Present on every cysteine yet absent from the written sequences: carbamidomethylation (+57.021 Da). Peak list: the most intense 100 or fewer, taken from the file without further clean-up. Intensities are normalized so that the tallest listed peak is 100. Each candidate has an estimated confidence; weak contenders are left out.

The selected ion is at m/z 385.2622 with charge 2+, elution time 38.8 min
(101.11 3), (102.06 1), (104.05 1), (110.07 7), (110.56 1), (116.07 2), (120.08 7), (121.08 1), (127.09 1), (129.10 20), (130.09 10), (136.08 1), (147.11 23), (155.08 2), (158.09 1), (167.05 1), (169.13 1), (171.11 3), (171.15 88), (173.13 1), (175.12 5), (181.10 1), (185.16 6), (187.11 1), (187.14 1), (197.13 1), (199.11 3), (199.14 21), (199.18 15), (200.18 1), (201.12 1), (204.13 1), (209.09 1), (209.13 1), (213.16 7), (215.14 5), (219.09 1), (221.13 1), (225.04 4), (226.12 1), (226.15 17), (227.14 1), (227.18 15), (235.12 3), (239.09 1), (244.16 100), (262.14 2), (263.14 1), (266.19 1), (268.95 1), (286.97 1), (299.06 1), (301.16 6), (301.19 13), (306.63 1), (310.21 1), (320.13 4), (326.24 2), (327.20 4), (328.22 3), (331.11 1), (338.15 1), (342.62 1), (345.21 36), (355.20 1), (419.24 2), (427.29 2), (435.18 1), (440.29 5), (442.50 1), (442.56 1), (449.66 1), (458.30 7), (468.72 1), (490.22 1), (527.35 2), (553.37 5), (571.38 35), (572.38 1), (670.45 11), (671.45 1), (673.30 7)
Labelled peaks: 147.11 y1+ +K, 244.16 y2+ +P, 345.21 y3+ +T, 458.30 y4+ +I, 571.38 y5+ +L, 670.45 y6+ +V, 199.14 b2+ +VV, 129.10 y1-H2O+, 130.09 y1-NH3+, 226.15 y2-H2O+, 227.14 y2-NH3+, 327.20 y3-H2O+, 440.29 y4-H2O+, 553.37 y5-H2O+, 171.15 a2+, 171.11 internal-TP-CO, 181.10 internal-TP-H2O, 185.16 internal-VL-CO, 187.14 internal-IT-CO, 197.13 internal-IT-H2O, 199.11 internal-TP, 199.18 internal-LI-CO, 213.16 internal-VL, 215.14 internal-IT, 227.18 internal-LI, 310.21 internal-LIT-H2O, 326.24 internal-VLI, 328.22 internal-LIT, 427.29 internal-VLIT, 101.11 imm. K, 200.18 internal-LI-CO isotope, 572.38 y5+ isotope, 671.45 y6+ isotope
Peptide call: VVLITPK
Conf.: secure, 99%
Alternative assignments: none found
Formula: C37H68N8O9; Precursor error: -1.4 ppm; Matched intensity: 83%; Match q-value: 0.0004; Order not shown by the fragments: none

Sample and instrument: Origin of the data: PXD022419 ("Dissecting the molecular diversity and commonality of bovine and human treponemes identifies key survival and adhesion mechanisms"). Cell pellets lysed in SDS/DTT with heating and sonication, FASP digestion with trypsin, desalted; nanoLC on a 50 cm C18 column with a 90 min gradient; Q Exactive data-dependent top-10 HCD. Experimental condition: material: cell pellet. Digest: trypsin. Tandem mass spectra were obtained on Q Exactive.